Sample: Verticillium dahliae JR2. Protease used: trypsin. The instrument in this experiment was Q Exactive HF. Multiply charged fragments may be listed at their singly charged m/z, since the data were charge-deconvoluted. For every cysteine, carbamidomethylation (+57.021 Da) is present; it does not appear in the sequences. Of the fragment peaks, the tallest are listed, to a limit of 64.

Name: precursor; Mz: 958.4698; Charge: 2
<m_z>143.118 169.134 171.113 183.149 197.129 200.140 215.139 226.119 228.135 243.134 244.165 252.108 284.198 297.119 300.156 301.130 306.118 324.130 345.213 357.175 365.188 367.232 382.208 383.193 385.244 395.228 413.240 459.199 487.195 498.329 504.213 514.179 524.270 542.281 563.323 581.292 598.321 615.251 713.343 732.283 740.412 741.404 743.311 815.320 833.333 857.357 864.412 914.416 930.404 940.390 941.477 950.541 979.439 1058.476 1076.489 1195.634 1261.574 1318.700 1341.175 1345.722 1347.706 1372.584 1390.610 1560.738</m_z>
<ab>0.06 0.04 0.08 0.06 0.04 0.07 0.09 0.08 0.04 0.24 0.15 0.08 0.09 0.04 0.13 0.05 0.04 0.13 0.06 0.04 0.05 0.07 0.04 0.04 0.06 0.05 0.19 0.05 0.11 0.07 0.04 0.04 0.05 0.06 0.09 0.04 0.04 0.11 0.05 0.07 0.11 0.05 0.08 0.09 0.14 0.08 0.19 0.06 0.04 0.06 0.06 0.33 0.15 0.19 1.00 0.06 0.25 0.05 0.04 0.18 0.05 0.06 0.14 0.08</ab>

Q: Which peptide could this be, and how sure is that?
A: LELGLEGQPN(+0.98)GEDFATPK
Match probability: 99%

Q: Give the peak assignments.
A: 244.165 is y2, 345.213 is y3, 563.323 is y5, 864.412 is y8, 979.439 is y9, 1076.489 is y10, 1261.574 is y12, 1390.610 is y13, 243.134 is b2, 413.240 is b4, 1058.476 is y10-H2O, 395.228 is b4-H2O, 215.139 is a2, 385.244 is a4, 143.118 is internal LG-CO, 171.113 is internal LG, 226.119 is internal QP, 284.198 is internal LGL, 300.156 is internal ELG, 357.175 is internal GLEG, 514.179 is internal PN(+0.98)GED

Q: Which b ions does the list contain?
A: b2 and b4.